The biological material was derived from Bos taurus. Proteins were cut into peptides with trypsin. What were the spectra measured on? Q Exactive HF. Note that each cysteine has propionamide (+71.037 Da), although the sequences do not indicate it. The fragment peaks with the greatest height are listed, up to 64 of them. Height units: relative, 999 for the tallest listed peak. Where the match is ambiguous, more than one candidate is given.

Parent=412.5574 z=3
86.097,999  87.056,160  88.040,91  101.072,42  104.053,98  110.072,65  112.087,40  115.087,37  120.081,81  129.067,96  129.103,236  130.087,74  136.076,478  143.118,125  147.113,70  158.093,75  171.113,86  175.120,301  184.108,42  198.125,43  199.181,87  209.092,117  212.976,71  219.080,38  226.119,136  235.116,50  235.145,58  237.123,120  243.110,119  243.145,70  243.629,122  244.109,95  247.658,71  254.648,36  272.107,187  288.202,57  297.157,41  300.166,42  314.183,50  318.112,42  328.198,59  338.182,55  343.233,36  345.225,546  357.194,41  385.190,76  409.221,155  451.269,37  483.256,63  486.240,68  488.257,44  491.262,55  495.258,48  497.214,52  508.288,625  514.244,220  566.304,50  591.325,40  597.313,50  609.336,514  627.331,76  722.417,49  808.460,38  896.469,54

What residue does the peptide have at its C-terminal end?
R = arginine.

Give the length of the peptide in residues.
10 residues long.

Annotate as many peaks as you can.
y1 +R: 175.120
y2 +L: 288.202
y3 +G: 345.225
y4 +Y: 508.288
y4++: 254.648
y5 +T: 609.336
y6 +I: 722.417
y7 +C: 896.469
b2 +NK: 243.145
b4 +PC: 514.244
b5 +I: 627.331
y1-NH3: 158.093
y3-NH3: 328.198
y4-NH3: 491.262
y5-H2O: 591.325
y8-H2O++: 488.257
b2-NH3: 226.119
b4-NH3: 497.214
a1: 87.056
int(GL-CO): 143.118
int(GL): 171.113
int(PC): 272.107
int(PCI): 385.190
int(PCIT): 486.240
immonium L/I: 86.097
immonium R-NH3: 112.087
immonium Y: 136.076

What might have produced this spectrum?
NKPCITYGLR
Confidence in the match: 0.99

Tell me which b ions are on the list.
b2, b4 and b5.